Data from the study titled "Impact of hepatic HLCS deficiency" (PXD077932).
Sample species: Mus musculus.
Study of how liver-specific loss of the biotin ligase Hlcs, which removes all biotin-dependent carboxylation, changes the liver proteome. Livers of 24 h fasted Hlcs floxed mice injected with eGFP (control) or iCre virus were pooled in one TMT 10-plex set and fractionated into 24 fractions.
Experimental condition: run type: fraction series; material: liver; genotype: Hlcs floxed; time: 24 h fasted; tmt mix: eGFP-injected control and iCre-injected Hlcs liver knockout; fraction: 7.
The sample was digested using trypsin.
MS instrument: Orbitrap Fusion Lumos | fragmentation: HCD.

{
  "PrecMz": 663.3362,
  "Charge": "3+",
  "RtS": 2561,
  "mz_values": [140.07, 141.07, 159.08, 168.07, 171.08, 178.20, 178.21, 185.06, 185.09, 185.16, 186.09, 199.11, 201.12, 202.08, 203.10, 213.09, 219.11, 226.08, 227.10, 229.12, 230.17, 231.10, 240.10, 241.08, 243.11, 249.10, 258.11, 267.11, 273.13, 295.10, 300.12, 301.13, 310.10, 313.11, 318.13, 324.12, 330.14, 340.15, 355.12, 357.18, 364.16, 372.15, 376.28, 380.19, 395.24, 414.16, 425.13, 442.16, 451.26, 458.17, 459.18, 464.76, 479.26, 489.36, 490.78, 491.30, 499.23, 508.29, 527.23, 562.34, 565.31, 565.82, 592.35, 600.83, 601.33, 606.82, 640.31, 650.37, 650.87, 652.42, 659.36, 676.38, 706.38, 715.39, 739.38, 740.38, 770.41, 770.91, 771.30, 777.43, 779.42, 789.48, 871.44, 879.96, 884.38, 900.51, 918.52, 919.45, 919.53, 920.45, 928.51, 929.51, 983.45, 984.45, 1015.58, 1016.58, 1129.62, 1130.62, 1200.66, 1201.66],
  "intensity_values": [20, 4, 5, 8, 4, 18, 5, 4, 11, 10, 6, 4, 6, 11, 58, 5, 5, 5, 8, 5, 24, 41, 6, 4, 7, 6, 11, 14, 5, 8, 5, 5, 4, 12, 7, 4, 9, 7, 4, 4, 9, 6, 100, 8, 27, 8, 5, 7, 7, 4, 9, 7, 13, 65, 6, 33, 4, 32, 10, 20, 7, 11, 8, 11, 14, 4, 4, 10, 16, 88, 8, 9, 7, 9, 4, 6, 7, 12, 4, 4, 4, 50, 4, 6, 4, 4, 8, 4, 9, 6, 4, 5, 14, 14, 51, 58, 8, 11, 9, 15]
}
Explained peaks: 376.28 y1 +K[TMT6plex] | 489.36 y2 +I | 652.42 y3 +Y | 789.48 y4 +H | 395.24 y4++ | 918.52 y5 +E | 1015.58 y6 +P | 508.29 y6++ | 1129.62 y7 +N | 565.31 y7++ | 1200.66 y8 +A | 600.83 y8++ | 650.37 y9++ +V | 231.10 b2 +TE | 318.13 b3 +S | 900.51 y5-H2O | 770.41 y11-NH3++ | 213.09 b2-H2O | 300.12 b3-H2O | 414.16 b4-H2O | 203.10 a2 | 186.09 int AN | 199.11 int PE-CO | 201.12 int EV-CO | 202.08 int SN | 227.10 int PE | 229.12 int EV | 240.10 int QE-H2O | 243.11 int NQ | 249.10 int EH-H2O | 258.11 int QE | 267.11 int EH | 273.13 int HY-CO | 301.13 int HY | 330.14 int SNQ | 357.18 int QEV | 364.16 int PEH | 372.15 int NQE | 459.18 int ESNQ | 527.23 int PEHY | 640.31 int PEHYI | 230.17 intact tag | 601.33 y8++ iso1 | 650.87 y9++ iso1 | 1016.58 y6 iso1 | 1130.62 y7 iso1
Proposed peptides:
- TESNQEVANPEHYIK[TMT6plex] [0.99]
Elemental formula: C83[13C]4H135N22[15N]O30; Precursor mass error: +0.9 ppm; Share of listed intensity explained: 67%; Bonds covered: 11 of 14; Protein: Eukaryotic translation initiation factor 4E (Eif4e, P63073); Residues: 22-36; Species: Mus musculus; Observed mass: 1986.987 Da; Order not shown by the fragments: T1-E2, N4-E6